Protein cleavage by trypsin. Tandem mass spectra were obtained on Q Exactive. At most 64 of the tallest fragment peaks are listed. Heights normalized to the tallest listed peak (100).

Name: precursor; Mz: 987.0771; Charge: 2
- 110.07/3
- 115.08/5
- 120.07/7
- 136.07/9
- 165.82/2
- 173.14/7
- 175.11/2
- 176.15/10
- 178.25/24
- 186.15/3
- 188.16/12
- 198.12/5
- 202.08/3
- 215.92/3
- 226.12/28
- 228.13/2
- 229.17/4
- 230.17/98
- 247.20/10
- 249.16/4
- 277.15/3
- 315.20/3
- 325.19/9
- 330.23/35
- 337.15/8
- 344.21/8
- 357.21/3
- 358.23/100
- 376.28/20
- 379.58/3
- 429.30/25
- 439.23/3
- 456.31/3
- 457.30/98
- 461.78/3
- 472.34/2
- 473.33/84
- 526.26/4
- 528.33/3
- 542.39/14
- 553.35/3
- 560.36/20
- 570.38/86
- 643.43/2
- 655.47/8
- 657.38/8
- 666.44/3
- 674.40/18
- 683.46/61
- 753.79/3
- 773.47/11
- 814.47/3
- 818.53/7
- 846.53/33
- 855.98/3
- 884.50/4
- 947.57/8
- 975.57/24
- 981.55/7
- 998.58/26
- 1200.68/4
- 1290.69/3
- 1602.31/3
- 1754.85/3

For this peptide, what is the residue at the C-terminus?
Lysine (K)

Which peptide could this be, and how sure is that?
(+229.16)-QVLLYEPQVNSPK(+229.16) (confidence 0.99)

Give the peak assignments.
198.12 internal-PQ-CO, 202.08 internal-NS, 226.12 internal-PQ, 228.13 internal-QV, 230.17 intact tag, 249.16 internal-LY-CO, 277.15 internal-LY, 325.19 internal-PQV, 330.23 a1, 358.23 b1, 376.28 y1, 429.30 a2, 439.23 internal-PQVN, 457.30 b2, 473.33 y2, 526.26 internal-PQVNS, 542.39 a3, 553.35 b3-NH3, 560.36 y3, 570.38 b3, 655.47 a4, 657.38 y4-NH3, 666.44 b4-NH3, 674.40 y4, 683.46 b4, 773.47 y5, 818.53 a5, 846.53 b5, 884.50 y6-NH3, 947.57 a6, 975.57 b6, 981.55 y7-NH3, 998.58 y7, 1200.68 b8, 1290.69 y9

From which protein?
Cullin-5 (CUL5, Q93034), residues 646 to 658.